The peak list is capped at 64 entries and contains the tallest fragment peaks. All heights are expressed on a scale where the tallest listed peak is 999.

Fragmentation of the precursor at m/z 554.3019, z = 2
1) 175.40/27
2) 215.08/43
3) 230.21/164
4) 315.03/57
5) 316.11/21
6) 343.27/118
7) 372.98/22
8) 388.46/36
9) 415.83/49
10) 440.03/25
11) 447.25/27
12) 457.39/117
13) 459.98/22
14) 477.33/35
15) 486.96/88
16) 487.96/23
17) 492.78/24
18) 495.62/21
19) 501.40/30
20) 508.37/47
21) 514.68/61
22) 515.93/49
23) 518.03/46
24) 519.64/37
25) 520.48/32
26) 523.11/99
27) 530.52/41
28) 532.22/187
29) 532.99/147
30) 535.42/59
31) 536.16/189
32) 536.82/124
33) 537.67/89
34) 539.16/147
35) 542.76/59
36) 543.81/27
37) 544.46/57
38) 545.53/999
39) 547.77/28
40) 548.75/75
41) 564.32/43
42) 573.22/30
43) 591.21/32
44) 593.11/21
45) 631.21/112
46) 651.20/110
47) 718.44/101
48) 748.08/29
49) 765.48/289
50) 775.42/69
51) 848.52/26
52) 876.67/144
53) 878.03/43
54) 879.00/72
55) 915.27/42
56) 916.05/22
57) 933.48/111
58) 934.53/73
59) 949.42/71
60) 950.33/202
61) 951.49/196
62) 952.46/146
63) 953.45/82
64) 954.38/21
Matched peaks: {"y2-NH3": 215.08, "y5-H2O 2+": 230.21, "b1": 343.27, "b2": 457.39, "y5": 477.33, "b3": 544.46, "precursor-H2O 2+": 545.53, "y6": 564.32, "b4": 631.21, "y7": 651.20, "b5": 718.44, "y8": 765.48, "b6": 775.42, "a7": 848.52, "b7": 876.67, "b8": 933.48, "b8 isotope": 934.53}
Possible sequences:
  [TMT6plex]-LNSSSGTGR: 99%
PTMs: a TMT 6/10/11-plex tag on the N-terminus | Elemental formula: C41[13C]4H79N14[15N]O17 | Precursor error: +0.9 ppm | Bond coverage: 8 of 8 | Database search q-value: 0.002 | Organism: Mus musculus

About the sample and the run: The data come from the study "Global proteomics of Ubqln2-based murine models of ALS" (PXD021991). Species in the dataset: Homo sapiens and Mus musculus. The sample: material: hippocampus; tmt channels: Ubqln2 knockout and wild type littermates mixed; method: TMT10-plex SPS-MS3, Orbitrap Fusion; fraction: 3. The sample was digested using trypsin. The peptide ions were fragmented by CID. Fragment tolerance: 0.5 m/z.